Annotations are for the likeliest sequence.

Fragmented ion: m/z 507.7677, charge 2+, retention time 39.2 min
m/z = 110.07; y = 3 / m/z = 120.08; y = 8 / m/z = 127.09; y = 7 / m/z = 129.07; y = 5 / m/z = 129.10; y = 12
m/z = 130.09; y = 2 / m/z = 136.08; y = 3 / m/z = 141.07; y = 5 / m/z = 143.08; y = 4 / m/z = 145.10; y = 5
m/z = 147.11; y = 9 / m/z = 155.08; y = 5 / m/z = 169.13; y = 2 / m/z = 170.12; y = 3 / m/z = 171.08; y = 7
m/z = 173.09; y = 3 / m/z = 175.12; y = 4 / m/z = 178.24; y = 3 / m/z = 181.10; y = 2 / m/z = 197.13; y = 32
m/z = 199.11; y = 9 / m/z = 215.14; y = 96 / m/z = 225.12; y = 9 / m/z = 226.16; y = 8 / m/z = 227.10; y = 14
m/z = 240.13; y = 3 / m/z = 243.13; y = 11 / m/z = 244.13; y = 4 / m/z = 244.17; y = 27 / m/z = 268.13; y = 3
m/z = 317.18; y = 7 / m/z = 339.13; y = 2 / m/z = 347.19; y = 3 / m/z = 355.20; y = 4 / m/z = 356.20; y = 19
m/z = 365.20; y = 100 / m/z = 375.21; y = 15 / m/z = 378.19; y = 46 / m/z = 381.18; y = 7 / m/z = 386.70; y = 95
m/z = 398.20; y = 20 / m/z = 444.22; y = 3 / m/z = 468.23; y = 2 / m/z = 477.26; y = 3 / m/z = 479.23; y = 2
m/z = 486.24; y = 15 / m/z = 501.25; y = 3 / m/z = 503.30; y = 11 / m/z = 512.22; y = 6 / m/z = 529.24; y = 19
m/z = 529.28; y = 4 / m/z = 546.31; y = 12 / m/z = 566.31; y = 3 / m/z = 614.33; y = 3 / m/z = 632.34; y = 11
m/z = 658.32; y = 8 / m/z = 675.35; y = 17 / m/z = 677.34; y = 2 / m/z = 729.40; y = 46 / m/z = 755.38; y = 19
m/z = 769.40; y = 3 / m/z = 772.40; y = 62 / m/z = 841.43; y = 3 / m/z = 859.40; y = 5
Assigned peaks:
* 129.10 = y(1)-H2O
* 130.09 = y(1)-NH3
* 147.11 = y(1)
* 199.11 = internal-PE-CO
* 215.14 = a(2)
* 225.12 = b(2)-H2O
* 226.16 = y(2)-H2O
* 227.10 = internal-PE
* 243.13 = b(2)
* 244.17 = y(2)
* 375.21 = y(3)
* 378.19 = y(6)-NH3++
* 386.70 = y(6)++
* 398.20 = internal-PEK[Carbamyl]
* 529.24 = internal-PEK[Carbamyl]M
* 529.28 = y(4)-NH3
* 546.31 = y(4)
* 658.32 = y(5)-NH3
* 675.35 = y(5)
* 755.38 = y(6)-NH3
* 772.40 = y(6)
Suggested sequence: ELPEK[Carbamyl]MPK (prob. 90%)
Elemental formula: C44H75N11O14S | Calculated monoisotopic mass: 1013.5216 Da | Backbone bonds with an ion: 6 of 7 | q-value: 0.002 | Species: Homo sapiens | Stretches of unproven order: E1-L2

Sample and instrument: Sample from Homo sapiens. The sample: material: intervertebral disc; extract: 4M guanidine hydrochloride extract, tryptic peptides; fraction: high pH reversed-phase fraction 2. Enzyme used for proteolysis: trypsin. Acquired on Orbitrap Fusion Lumos with HCD.